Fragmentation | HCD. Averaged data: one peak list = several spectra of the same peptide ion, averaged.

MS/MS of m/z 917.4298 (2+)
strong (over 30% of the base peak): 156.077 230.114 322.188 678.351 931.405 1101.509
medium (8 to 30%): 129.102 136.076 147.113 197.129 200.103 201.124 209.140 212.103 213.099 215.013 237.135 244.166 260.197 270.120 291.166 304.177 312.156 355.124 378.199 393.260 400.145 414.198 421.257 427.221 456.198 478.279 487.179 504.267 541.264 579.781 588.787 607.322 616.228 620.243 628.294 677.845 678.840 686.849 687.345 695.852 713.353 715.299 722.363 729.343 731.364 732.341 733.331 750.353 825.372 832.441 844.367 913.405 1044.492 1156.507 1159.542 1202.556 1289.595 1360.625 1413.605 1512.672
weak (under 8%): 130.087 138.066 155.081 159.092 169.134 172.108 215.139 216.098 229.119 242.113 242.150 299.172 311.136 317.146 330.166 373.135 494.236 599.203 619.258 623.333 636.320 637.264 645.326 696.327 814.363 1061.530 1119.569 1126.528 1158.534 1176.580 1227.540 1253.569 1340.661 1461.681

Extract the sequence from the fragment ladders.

In neutral form, the 2+ precursor at m/z 917.4298 has a mass of 1832.845 Da.

Reading the y ions from the C-terminus, with water plus a proton (19.018) as the start:
y1 156.077: +137.059 = H
y2 213.099: +57.022 = G
y3 270.120: +57.021 = G
y4 456.198: +186.078 = W
y ion 616.228: +160.030 = a gap (could be C + G, in either order)
y ion 715.299: +99.071 = V
y ion 814.363: +99.064 = V
y ion 1156.507: +342.144 = a stretch that the mass alone does not identify
y ion 1227.540: +71.033 = A
y ion 1413.605: +186.065 = a gap (could be W, or A + D, or E + G, in either order)
y ion 1512.672: +99.067 = V
Final y -> MH+: 321.18 = a stretch that the mass alone does not identify

From a start of one proton (1.007), the b ions read from the N-terminal end:
b ion 322.188: +321.181 = a stretch that the mass alone does not identify
b ion 421.257: +99.069 = V
b ion 478.279: +57.022 = G
b ion 607.322: +129.043 = E
b ion 678.351: +71.029 = A
b ion 1119.569: +441.218 = a stretch that the mass alone does not identify

From these steps alone: <321.181>VGEA<342.144>VV<160.030>WGGH.

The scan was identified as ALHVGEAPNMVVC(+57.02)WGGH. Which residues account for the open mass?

321.181 Da is ALH, whose residues add up to 321.180.
342.144 Da is PNM, whose residues add up to 342.136.
160.030 Da is C(+57.02), whose residues add up to 160.031.
Calculated mass 1832.845 Da; observed 1832.845 Da.

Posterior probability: 99%
Peak annotations:
- y1-H2O, 138.066
- y1, 156.077
- imm. W, 159.092
- y2, 213.099
- y3, 270.120
- b3-H2O, 304.177
- b3, 322.188
- a4, 393.260
- b4, 421.257
- y4, 456.198
- b5, 478.279
- b6, 607.322
- y5, 616.228
- b7, 678.351
- y6, 715.299
- y7, 814.363
- y15^2, 825.372
- b11, 1119.569
- y10, 1156.507
- y11, 1227.540
- y13, 1413.605
- y14, 1512.672